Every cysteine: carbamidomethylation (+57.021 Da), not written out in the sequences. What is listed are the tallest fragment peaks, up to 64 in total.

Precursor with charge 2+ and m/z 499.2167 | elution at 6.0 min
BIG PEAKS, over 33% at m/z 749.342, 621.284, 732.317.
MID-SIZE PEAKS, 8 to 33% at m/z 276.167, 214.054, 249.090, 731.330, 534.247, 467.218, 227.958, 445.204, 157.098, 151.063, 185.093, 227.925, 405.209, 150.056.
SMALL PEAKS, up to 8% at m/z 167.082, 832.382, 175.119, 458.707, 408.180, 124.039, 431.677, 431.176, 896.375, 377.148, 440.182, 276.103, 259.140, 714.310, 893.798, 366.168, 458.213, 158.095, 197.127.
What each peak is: 175.119: y1 | 276.167: y2 | 405.209: y3 | 534.247: y4 | 621.284: y5 | 749.342: y6 | 896.375: y7 | 249.090: b2 | 377.148: b3 | 158.095: y1-NH3 | 259.140: y2-NH3 | 731.330: y6-H2O | 732.317: y6-NH3 | 366.168: y6-H2O^2 | 832.382: y7-CH4SO | 440.182: y7-NH3^2 | 185.093: b2-CH4SO | 467.218: parent-CH4SO^2 | 276.103: internal M(ox)Q
Best candidate: TM(ox)QSEETR
Posterior probability: 99%
Mods: oxidation on M2
Calculated monoisotopic mass: 996.4182 Da
Cleavages seen: 7 of 7
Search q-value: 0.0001
Protein's organism: Mus musculus
Observed mass: 996.419 Da
Order not shown by the fragments: none

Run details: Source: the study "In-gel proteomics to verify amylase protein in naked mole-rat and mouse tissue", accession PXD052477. Species in the dataset: Mus musculus and Heterocephalus glaber. Sample conditions: extract: in-gel tryptic digest. Digestion was done with trypsin. Spectra from Orbitrap Exploris 480, fragmentation method HCD.